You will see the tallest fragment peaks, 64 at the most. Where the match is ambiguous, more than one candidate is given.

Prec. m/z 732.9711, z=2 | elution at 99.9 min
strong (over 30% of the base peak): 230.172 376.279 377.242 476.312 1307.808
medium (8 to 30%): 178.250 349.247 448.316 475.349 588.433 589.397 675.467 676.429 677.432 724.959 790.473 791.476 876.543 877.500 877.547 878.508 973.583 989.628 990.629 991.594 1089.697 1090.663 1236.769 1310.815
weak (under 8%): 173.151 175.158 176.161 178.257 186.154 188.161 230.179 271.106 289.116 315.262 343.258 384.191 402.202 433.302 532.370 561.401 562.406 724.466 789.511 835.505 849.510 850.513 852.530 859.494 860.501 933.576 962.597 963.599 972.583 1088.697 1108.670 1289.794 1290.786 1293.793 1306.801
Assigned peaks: 230.172 [intact tag], 377.242 [b1], 376.279 [y1], 476.312 [b2], 349.247 [a1], 589.397 [b3], 475.349 [y2], 877.547 [y6 iso1], 876.543 [y6], 448.316 [a2], 989.628 [y7], 675.467 [y4], 877.500 [b6], 676.429 [b4], 790.473 [b5], 588.433 [y3], 789.511 [y5], 1088.697 [y8], 849.510 [a6], 271.106 [internal SNS-H2O], 289.116 [internal SNS], 859.494 [b6-H2O], 561.401 [a3], 972.583 [b7-H2O], 402.202 [internal LSNS]
ID: [TMT6plex]-FVLSNSLVK[TMT6plex]
Posterior probability: 0.99
Precursor error: +10.8 ppm
Explained intensity: 59%
Bonds covered: 8 of 8
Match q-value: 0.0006

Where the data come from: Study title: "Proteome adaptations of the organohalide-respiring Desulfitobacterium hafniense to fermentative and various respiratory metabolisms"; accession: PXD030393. The sample was taken from Desulfitobacterium hafniense DCB-2. Conditions of this sample: strain: DCB-2; material: cells; extract: OFF-Gel peptide fraction; fraction: 12. enzyme=trypsin. Run on Orbitrap Fusion Lumos, fragmented with HCD.